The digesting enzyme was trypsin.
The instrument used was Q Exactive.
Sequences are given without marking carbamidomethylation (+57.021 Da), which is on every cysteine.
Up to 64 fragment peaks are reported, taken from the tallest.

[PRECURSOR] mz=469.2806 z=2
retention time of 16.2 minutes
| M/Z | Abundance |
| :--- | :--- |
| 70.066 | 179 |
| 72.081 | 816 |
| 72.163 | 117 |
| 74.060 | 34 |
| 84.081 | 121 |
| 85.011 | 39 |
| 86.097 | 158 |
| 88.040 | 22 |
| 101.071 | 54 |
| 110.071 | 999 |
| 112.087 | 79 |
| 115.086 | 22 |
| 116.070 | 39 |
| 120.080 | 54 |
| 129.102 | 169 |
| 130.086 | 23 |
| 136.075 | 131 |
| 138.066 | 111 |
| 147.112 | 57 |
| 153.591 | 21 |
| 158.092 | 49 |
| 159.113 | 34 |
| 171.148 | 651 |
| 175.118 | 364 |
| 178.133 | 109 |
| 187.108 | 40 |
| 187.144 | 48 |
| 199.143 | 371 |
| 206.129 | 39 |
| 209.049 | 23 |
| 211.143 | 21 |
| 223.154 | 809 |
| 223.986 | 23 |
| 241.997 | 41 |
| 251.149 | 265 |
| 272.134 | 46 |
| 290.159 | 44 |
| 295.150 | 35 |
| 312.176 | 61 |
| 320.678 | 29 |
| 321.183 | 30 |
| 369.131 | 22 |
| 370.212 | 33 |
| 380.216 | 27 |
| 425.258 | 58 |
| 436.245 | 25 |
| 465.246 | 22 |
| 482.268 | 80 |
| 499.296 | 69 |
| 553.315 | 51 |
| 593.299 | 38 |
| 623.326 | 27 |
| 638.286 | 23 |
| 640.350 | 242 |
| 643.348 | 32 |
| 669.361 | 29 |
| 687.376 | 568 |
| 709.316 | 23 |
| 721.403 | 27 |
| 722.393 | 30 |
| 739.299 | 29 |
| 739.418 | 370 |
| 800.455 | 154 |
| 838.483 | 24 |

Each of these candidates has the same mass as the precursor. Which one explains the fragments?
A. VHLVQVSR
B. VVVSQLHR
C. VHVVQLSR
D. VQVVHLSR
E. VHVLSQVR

Answer B: VVVSQLHR. b and y ions matched to peaks: 2 for A, 10 for B, 2 for C, 2 for D and 2 for E.

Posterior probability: 99%
Peak labels:
y1	175.118
y2	312.176
y3	425.258
y4	553.315
y5	640.350
y5++	320.678
y6	739.418
y6++	370.212
y7	838.483
b2	199.143
y1-NH3	158.092
y2-NH3	295.150
y5-NH3	623.326
y6-H2O	721.403
y6-NH3	722.393
a2	171.148
int VS-CO	159.113
int VS	187.108
int LH-CO	223.154
int LH	251.149
imm. V	72.081
imm. L/I	86.097
imm. Q	101.071
imm. H	110.071
imm. R-NH3	112.087